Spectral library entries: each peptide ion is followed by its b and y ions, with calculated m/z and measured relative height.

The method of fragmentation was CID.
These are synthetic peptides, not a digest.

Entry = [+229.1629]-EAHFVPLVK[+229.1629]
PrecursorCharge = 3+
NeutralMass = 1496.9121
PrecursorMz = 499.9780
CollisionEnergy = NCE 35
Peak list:
mz:284.158 ab:4 b3^2+
mz:343.244 ab:88 y4^2+
mz:357.692 ab:52 b4^2+
mz:359.213 ab:2 b1
mz:376.276 ab:12 y1
mz:392.778 ab:5 y5^2+
mz:407.226 ab:100 b5^2+
mz:455.753 ab:3 b6^2+
mz:475.344 ab:20 y2
mz:512.295 ab:5 b7^2+
mz:561.829 ab:8 b8^2+
mz:567.309 ab:5 b3
mz:570.361 ab:1 y8^2+
mz:588.428 ab:5 y3
mz:685.481 ab:67 y4
mz:714.377 ab:5 b4
mz:784.549 ab:1 y5
mz:813.446 ab:50 b5

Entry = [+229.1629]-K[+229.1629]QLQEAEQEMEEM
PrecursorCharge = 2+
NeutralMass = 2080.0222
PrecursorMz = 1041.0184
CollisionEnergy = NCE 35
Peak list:
mz:578.858 ab:9 b6^2+
mz:587.428 ab:8 b1
mz:643.379 ab:21 b7^2+
mz:707.409 ab:27 b8^2+
mz:715.487 ab:8 b2
mz:771.930 ab:66 b9^2+
mz:796.285 ab:1 y6
mz:828.571 ab:13 b3
mz:837.450 ab:42 b10^2+
mz:901.972 ab:94 b11^2+
mz:956.629 ab:12 b4
mz:966.493 ab:100 b12^2+
mz:996.365 ab:1 y8
mz:1085.672 ab:15 b5
mz:1156.709 ab:11 b6
mz:1285.752 ab:18 b7
mz:1413.810 ab:7 b8
mz:1542.853 ab:5 b9
mz:1673.893 ab:2 b10

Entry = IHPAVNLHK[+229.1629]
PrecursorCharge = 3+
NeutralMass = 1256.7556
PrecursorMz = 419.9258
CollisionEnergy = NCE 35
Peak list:
mz:251.150 ab:30 b2
mz:370.734 ab:1 y4^2+
mz:376.276 ab:4 y1
mz:455.787 ab:1 y6^2+
mz:504.314 ab:100 y7^2+
mz:513.335 ab:2 y2

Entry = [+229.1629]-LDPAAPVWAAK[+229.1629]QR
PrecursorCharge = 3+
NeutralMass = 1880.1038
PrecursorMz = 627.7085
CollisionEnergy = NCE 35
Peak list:
mz:343.254 ab:4 b1
mz:401.758 ab:1 y5^2+
mz:458.281 ab:44 b2
mz:494.798 ab:2 y6^2+
mz:555.334 ab:1 b3
mz:592.859 ab:14 y8^2+
mz:660.435 ab:1 y3
mz:663.896 ab:2 y10^2+
mz:697.408 ab:13 b5
mz:712.422 ab:100 y11^2+
mz:731.473 ab:4 y4
mz:769.936 ab:7 y12^2+
mz:789.974 ab:3 b11^2+
mz:802.510 ab:4 y5
mz:854.003 ab:4 b12^2+
mz:893.529 ab:5 b7
mz:988.589 ab:3 y6
mz:1184.710 ab:4 y8

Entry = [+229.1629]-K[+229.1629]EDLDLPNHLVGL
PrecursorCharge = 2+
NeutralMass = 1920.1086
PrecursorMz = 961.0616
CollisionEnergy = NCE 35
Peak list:
mz:538.335 ab:2 y5
mz:586.850 ab:3 b6^2+
mz:587.428 ab:4 b1
mz:635.376 ab:2 b7^2+
mz:692.398 ab:13 b8^2+
mz:716.471 ab:3 b2
mz:749.430 ab:10 y7
mz:760.927 ab:95 b9^2+
mz:817.469 ab:61 b10^2+
mz:831.498 ab:25 b3
mz:862.515 ab:25 y8
mz:867.004 ab:100 b11^2+
mz:895.514 ab:18 b12^2+
mz:944.582 ab:3 b4
mz:1059.609 ab:71 b5
mz:1090.625 ab:8 y10
mz:1172.693 ab:33 b6
mz:1205.652 ab:2 y11
mz:1269.745 ab:1 b7
mz:1383.788 ab:8 b8

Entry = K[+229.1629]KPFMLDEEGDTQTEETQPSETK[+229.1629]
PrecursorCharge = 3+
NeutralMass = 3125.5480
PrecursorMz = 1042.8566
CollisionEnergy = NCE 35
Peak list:
mz:376.276 ab:7 y1
mz:395.729 ab:1 y5^2+
mz:459.758 ab:1 y6^2+
mz:477.323 ab:7 y2
mz:487.807 ab:1 b6^2+
mz:545.320 ab:1 b7^2+
mz:606.366 ab:3 y3
mz:674.363 ab:1 b9^2+
mz:689.849 ab:1 y10^2+
mz:693.398 ab:6 y4
mz:702.873 ab:1 b10^2+
mz:753.878 ab:3 y11^2+
mz:760.387 ab:2 b11^2+
mz:790.451 ab:100 y5
mz:810.911 ab:43 b12^2+
mz:861.522 ab:3 b5
mz:861.915 ab:3 y13^2+
mz:874.940 ab:19 b13^2+
mz:890.426 ab:1 y14^2+
mz:918.509 ab:10 y6
mz:925.464 ab:15 b14^2+
mz:954.947 ab:1 y15^2+
mz:974.606 ab:3 b6
mz:989.985 ab:15 b15^2+
mz:1019.557 ab:18 y7
mz:1054.506 ab:18 b16^2+
mz:1076.982 ab:7 y17^2+
mz:1105.030 ab:15 b17^2+
mz:1148.600 ab:12 y8
mz:1169.060 ab:78 b18^2+
mz:1217.586 ab:2 b19^2+
mz:1218.675 ab:2 b8
mz:1261.102 ab:2 b20^2+
mz:1277.642 ab:7 y9
mz:1321.105 ab:2 y21^2+
mz:1325.623 ab:6 b21^2+
mz:1376.147 ab:4 b22^2+
mz:1378.690 ab:6 y10
mz:1506.749 ab:4 y11
mz:1620.814 ab:4 b12
mz:1748.873 ab:2 b13

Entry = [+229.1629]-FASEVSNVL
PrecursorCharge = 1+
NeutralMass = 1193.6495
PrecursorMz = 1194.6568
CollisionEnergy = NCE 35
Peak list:
mz:377.239 ab:2 b1
mz:448.276 ab:5 b2
mz:535.308 ab:5 b3
mz:664.350 ab:25 b4
mz:763.419 ab:30 b5
mz:850.451 ab:15 b6
mz:964.494 ab:46 b7
mz:1063.562 ab:100 b8

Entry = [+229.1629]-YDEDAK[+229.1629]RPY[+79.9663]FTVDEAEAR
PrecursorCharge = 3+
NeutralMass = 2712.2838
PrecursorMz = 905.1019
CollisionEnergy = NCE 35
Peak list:
mz:345.656 ab:1 y6^2+
mz:375.199 ab:2 y3
mz:393.234 ab:5 b1
mz:446.236 ab:14 y4
mz:508.260 ab:49 b2
mz:575.278 ab:55 y5
mz:590.816 ab:4 b6^2+
mz:637.303 ab:13 b3
mz:668.867 ab:37 b7^2+
mz:689.290 ab:3 y11^2+
mz:690.305 ab:6 y6
mz:717.393 ab:6 b8^2+
mz:752.330 ab:88 b4
mz:767.340 ab:11 y12^2+
mz:789.374 ab:12 y7
mz:823.367 ab:11 b5
mz:838.908 ab:10 b9^2+
mz:890.421 ab:9 y8
mz:912.442 ab:2 b10^2+
mz:945.969 ab:5 y13^2+
mz:962.966 ab:4 b11^2+
mz:981.488 ab:100 y14^2+
mz:1012.500 ab:8 b12^2+
mz:1037.490 ab:4 y9
mz:1039.001 ab:9 y15^2+
mz:1070.014 ab:82 b13^2+
mz:1103.523 ab:36 y16^2+
mz:1134.535 ab:16 b14^2+
mz:1161.036 ab:3 y17^2+
mz:1170.053 ab:4 b15^2+
mz:1180.625 ab:7 b6
mz:1234.575 ab:47 b16^2+
mz:1270.093 ab:5 b17^2+
mz:1280.520 ab:10 y10
mz:1336.726 ab:3 b7
mz:1377.572 ab:25 y11
mz:1433.779 ab:3 b8
mz:1533.673 ab:3 y12

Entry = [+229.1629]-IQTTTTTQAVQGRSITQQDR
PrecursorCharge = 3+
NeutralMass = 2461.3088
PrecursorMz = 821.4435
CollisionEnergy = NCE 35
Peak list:
mz:343.254 ab:10 b1
mz:418.204 ab:2 y3
mz:471.313 ab:13 b2
mz:530.778 ab:2 y9^2+
mz:546.263 ab:2 y4
mz:572.361 ab:6 b3
mz:594.808 ab:2 y10^2+
mz:644.342 ab:2 y11^2+
mz:647.311 ab:7 y5
mz:673.408 ab:8 b4
mz:679.860 ab:3 y12^2+
mz:743.890 ab:2 y13^2+
mz:760.395 ab:4 y6
mz:774.456 ab:8 b5
mz:794.414 ab:8 y14^2+
mz:808.452 ab:9 b13^2+
mz:844.937 ab:3 y15^2+
mz:847.427 ab:11 y7
mz:851.968 ab:7 b14^2+
mz:875.504 ab:6 b6
mz:895.461 ab:8 y16^2+
mz:908.510 ab:7 b15^2+
mz:945.985 ab:12 y17^2+
mz:959.034 ab:7 b16^2+
mz:976.551 ab:4 b7
mz:996.509 ab:23 y18^2+
mz:1023.063 ab:10 b17^2+
mz:1060.549 ab:50 y9
mz:1087.092 ab:5 b18^2+
mz:1104.610 ab:4 b8
mz:1144.606 ab:100 b19^2+
mz:1175.647 ab:6 b9
mz:1274.715 ab:5 b10
mz:1402.774 ab:2 b11

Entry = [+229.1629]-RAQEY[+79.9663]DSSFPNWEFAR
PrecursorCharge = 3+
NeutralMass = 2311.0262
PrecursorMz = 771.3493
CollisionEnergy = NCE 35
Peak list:
mz:229.158 ab:4 b2^2+
mz:293.187 ab:5 b3^2+
mz:354.677 ab:2 y5^2+
mz:357.708 ab:3 b4^2+
mz:386.271 ab:6 b1
mz:393.224 ab:11 y3
mz:411.698 ab:3 y6^2+
mz:457.308 ab:5 b2
mz:460.225 ab:12 y7^2+
mz:479.223 ab:8 b5^2+
mz:522.267 ab:10 y4
mz:533.759 ab:8 y8^2+
mz:536.737 ab:60 b6^2+
mz:577.275 ab:7 y9^2+
mz:580.253 ab:16 b7^2+
mz:585.367 ab:10 b3
mz:620.791 ab:8 y10^2+
mz:623.769 ab:19 b8^2+
mz:678.304 ab:5 y11^2+
mz:697.303 ab:39 b9^2+
mz:708.346 ab:21 y5
mz:714.410 ab:15 b4
mz:799.819 ab:3 y12^2+
mz:802.851 ab:10 b11^2+
mz:822.389 ab:11 y6
mz:864.341 ab:2 y13^2+
mz:895.891 ab:4 b12^2+
mz:919.442 ab:100 y7
mz:928.370 ab:6 y14^2+
mz:957.439 ab:2 b5
mz:960.412 ab:16 b13^2+
mz:963.888 ab:6 y15^2+
mz:1033.946 ab:7 b14^2+
mz:1066.510 ab:13 y8
mz:1069.465 ab:15 b15^2+
mz:1072.466 ab:3 b6
mz:1153.542 ab:8 y9
mz:1159.498 ab:3 b7
mz:1240.575 ab:16 y10
mz:1246.530 ab:1 b8
mz:1355.601 ab:2 y11
mz:1393.599 ab:8 b9
mz:1598.631 ab:2 y12

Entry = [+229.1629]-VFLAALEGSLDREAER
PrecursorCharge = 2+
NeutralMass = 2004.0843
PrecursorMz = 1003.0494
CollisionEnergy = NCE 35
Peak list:
mz:329.239 ab:8 b1
mz:375.199 ab:8 y3
mz:476.307 ab:11 b2
mz:488.246 ab:5 y8^2+
mz:504.241 ab:13 y4
mz:516.757 ab:2 y9^2+
mz:581.278 ab:2 y10^2+
mz:589.391 ab:15 b3
mz:660.428 ab:49 b4
mz:673.339 ab:2 y12^2+
mz:708.857 ab:2 y13^2+
mz:731.465 ab:24 b5
mz:765.400 ab:3 y14^2+
mz:775.369 ab:4 y6
mz:815.954 ab:3 b13^2+
mz:838.934 ab:3 y15^2+
mz:844.549 ab:19 b6
mz:851.472 ab:7 b14^2+
mz:888.453 ab:5 y7
mz:915.994 ab:31 b15^2+
mz:973.592 ab:100 b7
mz:975.485 ab:27 y8
mz:1030.613 ab:6 b8
mz:1032.507 ab:14 y9
mz:1117.646 ab:5 b9
mz:1161.549 ab:2 y10
mz:1230.729 ab:2 b10
mz:1274.634 ab:6 y11
mz:1345.756 ab:56 b11
mz:1416.708 ab:4 y13
mz:1501.858 ab:2 b12
mz:1630.900 ab:10 b13
mz:1676.860 ab:3 y15
mz:1701.937 ab:2 b14
mz:1830.980 ab:13 b15

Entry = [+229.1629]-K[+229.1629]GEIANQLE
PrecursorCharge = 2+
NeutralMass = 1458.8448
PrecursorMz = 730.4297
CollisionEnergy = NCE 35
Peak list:
mz:443.792 ab:4 b4^2+
mz:479.310 ab:5 b5^2+
mz:536.332 ab:17 b6^2+
mz:587.428 ab:7 b1
mz:600.361 ab:100 b7^2+
mz:644.450 ab:3 b2
mz:656.903 ab:65 b8^2+
mz:773.492 ab:5 b3
mz:886.576 ab:4 b4
mz:957.613 ab:5 b5
mz:1071.656 ab:5 b6
mz:1199.715 ab:2 b7

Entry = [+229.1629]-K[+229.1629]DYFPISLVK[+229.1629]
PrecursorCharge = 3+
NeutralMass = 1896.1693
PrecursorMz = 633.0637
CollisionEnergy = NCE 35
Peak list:
mz:294.218 ab:2 b1^2+
mz:351.731 ab:76 b2^2+
mz:376.276 ab:35 y1
mz:433.263 ab:42 b3^2+
mz:443.302 ab:13 y6^2+
mz:475.344 ab:50 y2
mz:506.797 ab:100 b4^2+
mz:516.836 ab:4 y7^2+
mz:555.323 ab:34 b5^2+
mz:587.428 ab:3 b1
mz:588.428 ab:24 y3
mz:598.368 ab:23 y8^2+
mz:611.865 ab:71 b6^2+
mz:655.381 ab:28 b7^2+
mz:655.882 ab:21 y9^2+
mz:675.460 ab:81 y4
mz:711.924 ab:29 b8^2+
mz:761.458 ab:22 b9^2+
mz:788.544 ab:14 y5
mz:865.518 ab:7 b3
mz:885.597 ab:65 y6
mz:1012.587 ab:27 b4
mz:1032.666 ab:7 y7
mz:1195.729 ab:15 y8
mz:1222.724 ab:1 b6
mz:1310.756 ab:1 y9